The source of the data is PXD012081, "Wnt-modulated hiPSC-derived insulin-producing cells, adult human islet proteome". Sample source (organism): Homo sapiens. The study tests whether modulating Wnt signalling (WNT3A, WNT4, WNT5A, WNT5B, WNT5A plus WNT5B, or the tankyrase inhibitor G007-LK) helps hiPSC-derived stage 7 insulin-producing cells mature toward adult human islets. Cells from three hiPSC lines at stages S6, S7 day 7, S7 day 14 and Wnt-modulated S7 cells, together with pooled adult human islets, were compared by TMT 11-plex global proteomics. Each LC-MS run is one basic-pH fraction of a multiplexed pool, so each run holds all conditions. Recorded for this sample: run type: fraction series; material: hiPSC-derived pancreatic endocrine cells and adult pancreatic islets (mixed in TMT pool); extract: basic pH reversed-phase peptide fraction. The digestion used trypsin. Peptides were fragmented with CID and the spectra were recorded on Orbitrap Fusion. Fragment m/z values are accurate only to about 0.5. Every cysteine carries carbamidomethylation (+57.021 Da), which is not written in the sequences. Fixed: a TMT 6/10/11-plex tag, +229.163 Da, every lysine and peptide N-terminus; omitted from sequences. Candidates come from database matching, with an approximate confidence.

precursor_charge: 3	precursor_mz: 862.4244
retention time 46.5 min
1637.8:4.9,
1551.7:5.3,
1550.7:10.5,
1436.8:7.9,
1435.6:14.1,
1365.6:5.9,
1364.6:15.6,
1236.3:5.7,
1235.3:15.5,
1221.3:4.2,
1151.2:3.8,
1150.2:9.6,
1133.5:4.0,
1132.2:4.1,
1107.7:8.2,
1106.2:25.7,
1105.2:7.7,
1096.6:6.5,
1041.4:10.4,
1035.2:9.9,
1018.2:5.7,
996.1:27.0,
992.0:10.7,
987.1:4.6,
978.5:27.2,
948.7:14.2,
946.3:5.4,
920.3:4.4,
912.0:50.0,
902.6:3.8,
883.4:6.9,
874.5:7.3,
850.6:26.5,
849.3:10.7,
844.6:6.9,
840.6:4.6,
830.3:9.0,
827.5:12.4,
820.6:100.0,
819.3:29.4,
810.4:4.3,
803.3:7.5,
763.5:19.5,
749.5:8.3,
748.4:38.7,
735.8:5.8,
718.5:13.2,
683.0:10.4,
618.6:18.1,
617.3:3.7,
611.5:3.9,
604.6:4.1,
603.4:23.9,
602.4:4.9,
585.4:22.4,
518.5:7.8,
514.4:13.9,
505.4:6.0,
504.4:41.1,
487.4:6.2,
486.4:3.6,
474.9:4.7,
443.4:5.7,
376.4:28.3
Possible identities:
  NVAAYTEQEEADSQGCVQK: high, 99%
Elemental formula: C102[13C]8H175N27[15N]2O40S
Theoretical neutral mass: 2584.2481 Da
Mass error: +1.3 ppm
Bond coverage: 15 of 18
Organism: Homo sapiens
Annotated peaks:
| m/z | ion |
|---|---|
| 376.4 | y1 |
| 443.4 | b2 |
| 474.9 | y6++ |
| 487.4 | y2-NH3 |
| 504.4 | y2 |
| 505.4 | y2 M+1 |
| 514.4 | b3 |
| 518.5 | y7++ |
| 585.4 | b4 or y3-H2O |
| 602.4 | y9-H2O++ |
| 603.4 | y3 |
| 604.6 | y3 M+1 |
| 611.5 | y9++ |
| 618.6 | b9++ |
| 683.0 | b10++ |
| 718.5 | b11++ |
| 748.4 | b5 |
| 749.5 | b5 M+1 |
| 763.5 | y4 |
| 810.4 | b13-H2O++ |
| 819.3 | b13++ |
| 820.6 | y5 |
| 849.3 | b6 |
| 874.5 | b14-H2O++ |
| 883.4 | b14++ |
| 912.0 | b15++ |
| 948.7 | y6 |
| 978.5 | b7 |
| 992.0 | b16++ or y15-H2O++ |
| 1041.4 | b17++ |
| 1096.6 | b18-H2O++ |
| 1364.6 | b10 |
| 1365.6 | b10 M+1 |
| 1435.6 | b11 |
| 1436.8 | b11 M+1 |
| 1550.7 | b12 |
| 1551.7 | b12 M+1 |
| 1637.8 | b13 |